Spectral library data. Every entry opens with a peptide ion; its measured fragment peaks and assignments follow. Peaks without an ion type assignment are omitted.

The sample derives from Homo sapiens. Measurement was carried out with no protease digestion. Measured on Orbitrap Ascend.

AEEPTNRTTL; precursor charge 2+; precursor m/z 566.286
132.102:2 "y1"
173.092:19 "a2"
201.087:16 "b2"
233.151:2 "y2"
330.130:5 "b3"
604.343:4 "y5"
705.390:7 "y6"
802.443:100 "y7"
913.473:4 "y8-H2O"
931.486:20 "y8"
Confidence: secure

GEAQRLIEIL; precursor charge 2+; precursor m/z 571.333
132.102:4 "y1"
159.077:2 "a2"
187.071:2 "b2"
215.139:4 "int. IE-CO"
243.134:3 "int. IE"
245.186:9 "y2"
328.180:1 "b6++"
356.219:2 "y3-H2O"
505.785:1 "b9++"
542.268:4 "b5"
627.358:3 "a6"
655.352:7 "b6"
740.442:12 "a7"
756.500:1 "y6"
768.437:23 "b7"
869.486:12 "a8"
879.466:3 "b8-H2O"
884.560:1 "y7"
897.480:100 "b8"
955.595:7 "y8"
982.571:7 "a9"
1010.564:21 "b9"
Confidence: secure

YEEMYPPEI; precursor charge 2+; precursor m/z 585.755
132.102:16 "y1"
136.076:75 "Y immonium"
243.133:8 "y2-H2O"
265.118:24 "a2"
293.114:20 "b2"
324.157:11 "int. PPE"
358.196:7 "y3"
422.159:12 "b3"
455.251:100 "y4"
688.263:13 "a5"
716.262:17 "b5"
Confidence: secure